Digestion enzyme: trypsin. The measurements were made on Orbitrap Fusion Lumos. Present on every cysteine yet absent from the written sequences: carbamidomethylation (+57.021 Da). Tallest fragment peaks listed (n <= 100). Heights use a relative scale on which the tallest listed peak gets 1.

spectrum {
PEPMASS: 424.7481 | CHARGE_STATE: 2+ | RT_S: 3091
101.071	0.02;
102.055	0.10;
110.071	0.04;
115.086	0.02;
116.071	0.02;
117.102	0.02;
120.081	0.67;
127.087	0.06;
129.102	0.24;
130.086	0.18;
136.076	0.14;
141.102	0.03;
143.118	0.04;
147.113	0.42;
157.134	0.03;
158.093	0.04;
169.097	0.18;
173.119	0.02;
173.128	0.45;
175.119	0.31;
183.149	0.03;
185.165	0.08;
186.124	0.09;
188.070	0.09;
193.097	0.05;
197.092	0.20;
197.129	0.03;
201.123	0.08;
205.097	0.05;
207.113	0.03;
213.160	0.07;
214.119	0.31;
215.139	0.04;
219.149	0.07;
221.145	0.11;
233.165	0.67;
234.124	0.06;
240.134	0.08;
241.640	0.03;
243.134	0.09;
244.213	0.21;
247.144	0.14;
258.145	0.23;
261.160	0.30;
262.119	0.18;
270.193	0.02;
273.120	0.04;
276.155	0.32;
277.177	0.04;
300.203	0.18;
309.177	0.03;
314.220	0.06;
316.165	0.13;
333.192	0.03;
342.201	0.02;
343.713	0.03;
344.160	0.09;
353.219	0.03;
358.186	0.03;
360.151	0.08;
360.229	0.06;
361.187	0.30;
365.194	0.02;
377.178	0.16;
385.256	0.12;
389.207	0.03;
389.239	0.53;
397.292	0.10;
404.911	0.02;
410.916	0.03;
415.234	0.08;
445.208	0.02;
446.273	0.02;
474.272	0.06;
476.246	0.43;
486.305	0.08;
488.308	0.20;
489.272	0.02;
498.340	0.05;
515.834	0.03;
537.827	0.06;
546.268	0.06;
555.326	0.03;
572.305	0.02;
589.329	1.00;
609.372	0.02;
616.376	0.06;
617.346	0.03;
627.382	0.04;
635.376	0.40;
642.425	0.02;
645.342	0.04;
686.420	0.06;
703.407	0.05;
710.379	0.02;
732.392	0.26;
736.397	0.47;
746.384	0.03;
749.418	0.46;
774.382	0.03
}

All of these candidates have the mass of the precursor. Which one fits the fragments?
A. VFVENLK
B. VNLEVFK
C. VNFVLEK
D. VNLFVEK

Answer: C (VNFVLEK). The b and y ion matches total 3 for A, 4 for B, 8 for C and 6 for D.

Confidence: 0.99
Fragment ions: 120.081 imm(F); 389.239 y3; 749.418 y6; 147.113 y1; 635.376 y5; 276.155 y2; 214.119 b2; 361.187 b3; 732.392 y6-NH3; 129.102 y1-H2O; 258.145 y2-H2O; 197.092 b2-NH3; 488.308 y4; 130.086 y1-NH3; 102.055 imm(E); 186.124 a2; 344.160 b3-NH3; 360.229 int. FVL; 474.272 int. NFVL; 333.192 a3; 555.326 b5-H2O; 342.201 int. VLE; 489.272 int. FVLE